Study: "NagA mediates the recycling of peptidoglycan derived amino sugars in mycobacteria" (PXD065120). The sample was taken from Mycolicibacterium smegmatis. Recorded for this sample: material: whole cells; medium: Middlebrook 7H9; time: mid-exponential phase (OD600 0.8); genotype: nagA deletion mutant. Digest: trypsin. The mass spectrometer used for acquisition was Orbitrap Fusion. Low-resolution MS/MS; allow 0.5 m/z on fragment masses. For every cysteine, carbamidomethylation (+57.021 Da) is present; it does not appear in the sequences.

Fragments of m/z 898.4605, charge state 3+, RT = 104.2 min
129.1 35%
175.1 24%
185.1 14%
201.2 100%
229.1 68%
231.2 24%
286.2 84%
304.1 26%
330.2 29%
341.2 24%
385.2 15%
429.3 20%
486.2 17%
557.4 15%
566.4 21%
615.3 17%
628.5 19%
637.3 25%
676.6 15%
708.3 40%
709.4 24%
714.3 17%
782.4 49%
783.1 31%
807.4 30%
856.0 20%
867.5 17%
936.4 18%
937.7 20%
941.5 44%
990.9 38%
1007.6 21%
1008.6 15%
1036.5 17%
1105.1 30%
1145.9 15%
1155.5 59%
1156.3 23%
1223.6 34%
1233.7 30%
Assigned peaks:
y1: 175.1
a2: 201.2
b2: 229.1
b3: 286.2
y2: 304.1
b4: 385.2
b5: 486.2
y4: 566.4
b6: 615.3
y5: 637.3
y12^2: 676.6
y6: 708.3
y6 M+1: 709.4
b7: 714.3
y14^2: 782.4
y7: 807.4
y16^2: 867.5
y8: 936.4
y18^2: 990.9
y9: 1007.6
y9 M+1: 1008.6
b22^2 or y21-H2O^2: 1145.9
y21^2: 1155.5
y11: 1223.6
Candidates:
1. DLGVTEVVFGLPDKSEAEVAAYVER, probability 0.99
Molecular formula: C120H189N29O41
Theoretical neutral mass: 2692.3596 Da
Mass error: +0.0 ppm
Intensity explained: 67%
Bonds covered: 18 of 24